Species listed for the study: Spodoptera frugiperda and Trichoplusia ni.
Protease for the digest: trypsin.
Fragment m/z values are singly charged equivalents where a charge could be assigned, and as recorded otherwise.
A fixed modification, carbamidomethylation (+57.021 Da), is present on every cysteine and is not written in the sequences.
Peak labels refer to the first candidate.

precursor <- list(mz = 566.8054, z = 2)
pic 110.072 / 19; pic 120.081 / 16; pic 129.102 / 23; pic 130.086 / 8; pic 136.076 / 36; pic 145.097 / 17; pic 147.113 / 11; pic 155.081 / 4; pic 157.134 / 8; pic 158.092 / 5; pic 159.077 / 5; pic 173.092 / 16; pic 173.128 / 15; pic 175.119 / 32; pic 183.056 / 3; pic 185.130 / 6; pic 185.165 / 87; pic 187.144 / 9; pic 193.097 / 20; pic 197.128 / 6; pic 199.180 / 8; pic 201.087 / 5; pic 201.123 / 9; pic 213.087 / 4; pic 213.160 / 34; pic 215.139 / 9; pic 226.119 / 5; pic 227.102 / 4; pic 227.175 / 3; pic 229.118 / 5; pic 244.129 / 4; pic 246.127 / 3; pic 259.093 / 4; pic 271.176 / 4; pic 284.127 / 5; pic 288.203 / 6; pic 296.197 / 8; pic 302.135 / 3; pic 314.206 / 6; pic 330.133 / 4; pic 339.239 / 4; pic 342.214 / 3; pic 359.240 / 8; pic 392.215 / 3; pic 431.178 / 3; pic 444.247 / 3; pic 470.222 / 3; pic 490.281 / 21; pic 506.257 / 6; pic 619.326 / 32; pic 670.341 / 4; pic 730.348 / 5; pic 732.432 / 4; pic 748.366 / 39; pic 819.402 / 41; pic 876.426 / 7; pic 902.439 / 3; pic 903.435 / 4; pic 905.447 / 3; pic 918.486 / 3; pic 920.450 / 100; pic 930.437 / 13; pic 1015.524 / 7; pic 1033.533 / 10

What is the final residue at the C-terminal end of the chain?
Arginine (R).

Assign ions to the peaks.
175.119 y1 +R; 288.203 y2 +L; 359.240 y3 +A; 490.281 y4 +M; 619.326 y5 +E; 748.366 y6 +E; 819.402 y7 +A; 920.450 y8 +T; 1033.533 y9 +L; 213.160 b2 +VL; 314.206 b3 +T; 158.092 y1-NH3; 271.176 y2-NH3; 342.214 y3-NH3; 730.348 y6-H2O; 902.439 y8-H2O; 1015.524 y9-H2O; 296.197 b3-H2O; 185.165 a2; 145.097 int. TA-CO; 155.081 int. TA-H2O; 157.134 int. AL-CO; 173.092 int. TA; 185.130 int. AL; 187.144 int. LT-CO; 197.128 int. LT-H2O; 201.087 int. AE; 215.139 int. LT; 259.093 int. EE; 302.135 int. TAE; 431.178 int. TAEE

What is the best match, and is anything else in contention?
VLTAEEMALR 99%

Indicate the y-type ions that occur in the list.
y1, y2, y3, y4, y5, y6, y7, y8 and y9.

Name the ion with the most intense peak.
The signal at m/z 920.450 is annotated y8: the last 8 residues (TAEEMALR), charge 1+.